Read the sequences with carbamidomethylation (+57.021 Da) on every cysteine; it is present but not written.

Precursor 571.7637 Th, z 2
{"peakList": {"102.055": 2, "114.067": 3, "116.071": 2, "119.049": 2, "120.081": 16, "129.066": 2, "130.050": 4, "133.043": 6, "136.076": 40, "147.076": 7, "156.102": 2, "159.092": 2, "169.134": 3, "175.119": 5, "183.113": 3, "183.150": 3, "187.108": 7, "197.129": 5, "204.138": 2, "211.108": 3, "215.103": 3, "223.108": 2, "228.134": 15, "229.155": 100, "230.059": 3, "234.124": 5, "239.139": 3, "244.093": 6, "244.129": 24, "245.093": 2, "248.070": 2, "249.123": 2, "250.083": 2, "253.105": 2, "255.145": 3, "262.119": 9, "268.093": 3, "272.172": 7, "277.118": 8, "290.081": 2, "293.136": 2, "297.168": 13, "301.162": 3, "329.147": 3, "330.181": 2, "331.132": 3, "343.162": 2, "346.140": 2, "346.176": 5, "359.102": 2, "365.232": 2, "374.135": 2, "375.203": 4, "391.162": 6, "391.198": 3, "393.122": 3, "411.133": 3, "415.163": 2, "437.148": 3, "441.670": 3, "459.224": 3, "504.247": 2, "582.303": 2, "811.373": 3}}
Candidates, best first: {"INFECSYPL": "95%"}
Formula: C52H75N11O16S | Precursor error: +1.3 ppm | Matched intensity: 58% | Bond coverage: 4 of 8 | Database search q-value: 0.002 | Species: Rattus norvegicus | Residues the ladder does not order: I1-N2, C5-Y7, P8-L9
Ion assignments:
mz,ion
102.055,immonium E
120.081,immonium F
133.043,immonium C(cam)
136.076,immonium Y
211.108,b2-NH3
228.134,b2
229.155,y2
230.059,internal CS-H2O
234.124,internal NF-CO
248.070,internal CS
249.123,internal FE-CO
262.119,internal NF
277.118,internal FE
290.081,internal EC
375.203,b3
391.162,internal NFE
393.122,internal CSY-H2O
411.133,internal CSY
437.148,internal FEC
504.247,b4

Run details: The analysed material came from Rattus norvegicus. Conditions of this sample: method: nanoLC-MS/MS, data-dependent acquisition, label-free. Protease: trypsin.